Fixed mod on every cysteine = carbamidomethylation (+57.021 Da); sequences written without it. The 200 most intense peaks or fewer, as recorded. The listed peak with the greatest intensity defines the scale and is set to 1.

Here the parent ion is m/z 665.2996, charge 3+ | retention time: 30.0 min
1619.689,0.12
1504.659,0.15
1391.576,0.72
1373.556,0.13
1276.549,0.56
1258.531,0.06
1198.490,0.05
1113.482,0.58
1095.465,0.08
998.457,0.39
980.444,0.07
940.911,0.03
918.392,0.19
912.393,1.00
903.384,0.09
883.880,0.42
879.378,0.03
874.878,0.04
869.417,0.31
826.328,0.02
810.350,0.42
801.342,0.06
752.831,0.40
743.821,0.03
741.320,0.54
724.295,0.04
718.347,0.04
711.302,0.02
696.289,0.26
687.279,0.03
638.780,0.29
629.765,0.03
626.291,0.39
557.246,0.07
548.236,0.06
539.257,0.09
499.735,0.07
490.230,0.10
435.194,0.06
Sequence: no peptide assigned

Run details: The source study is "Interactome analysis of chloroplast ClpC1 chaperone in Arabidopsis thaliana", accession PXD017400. Organism of origin: Arabidopsis thaliana. In vivo substrate trapping of the chloroplast chaperone CLPC1 in Arabidopsis thaliana. Rosette leaf extracts from plants expressing STREPII-tagged CLPC1 wild type or a Walker B trap mutant were affinity purified and analysed by gel-slice LC-MS/MS to find enriched interactors. Sample conditions: material: rosette leaf, StrepTactin affinity eluate. Digestion was done with trypsin. Instrument | Q Exactive.